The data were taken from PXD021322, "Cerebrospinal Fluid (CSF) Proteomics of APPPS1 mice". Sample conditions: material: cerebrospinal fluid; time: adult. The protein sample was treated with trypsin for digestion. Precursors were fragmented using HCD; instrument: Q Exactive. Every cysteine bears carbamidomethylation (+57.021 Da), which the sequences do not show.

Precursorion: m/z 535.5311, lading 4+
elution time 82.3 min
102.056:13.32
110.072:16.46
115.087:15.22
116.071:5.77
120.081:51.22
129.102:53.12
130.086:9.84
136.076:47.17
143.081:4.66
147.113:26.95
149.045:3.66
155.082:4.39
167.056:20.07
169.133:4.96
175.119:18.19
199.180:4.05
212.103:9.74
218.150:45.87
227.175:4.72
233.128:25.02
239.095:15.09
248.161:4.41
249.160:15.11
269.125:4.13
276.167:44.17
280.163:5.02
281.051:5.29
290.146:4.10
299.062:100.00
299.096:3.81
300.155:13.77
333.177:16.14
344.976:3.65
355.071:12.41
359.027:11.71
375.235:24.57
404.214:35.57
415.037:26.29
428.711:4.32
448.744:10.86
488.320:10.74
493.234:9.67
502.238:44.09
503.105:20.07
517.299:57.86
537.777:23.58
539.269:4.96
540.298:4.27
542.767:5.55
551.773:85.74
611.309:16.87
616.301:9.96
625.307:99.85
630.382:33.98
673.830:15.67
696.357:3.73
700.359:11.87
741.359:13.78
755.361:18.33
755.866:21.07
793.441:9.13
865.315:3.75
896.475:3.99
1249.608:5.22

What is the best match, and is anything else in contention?
SGTHRPHTEVFPYILADAK
Confidence: very strong

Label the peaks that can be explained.
102.056 [Imm-E], 110.072 [Imm-H], 120.081 [Imm-F], 129.102 [y1-H2O], 130.086 [y1-NH3], 136.076 [Imm-Y], 147.113 [y1], 199.180 [int IL-CO], 218.150 [y2], 227.175 [int IL], 300.155 [int LAD], 333.177 [y3], 404.214 [y4], 428.711 [b8-H2O++], 493.234 [b9-H2O++], 502.238 [b9++], 517.299 [y5], 539.269 [b5], 542.767 [b10-H2O++], 551.773 [b10++], 616.301 [b11-H2O++], 625.307 [b11++], 630.382 [y6], 673.830 [b12++], 755.361 [b13++], 755.866 [b13++ M+1], 793.441 [y7], 1249.608 [b11]

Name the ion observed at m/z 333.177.
The peak at m/z 333.177 belongs to y3, i.e. the last 3 residues (DAK), charge 1+.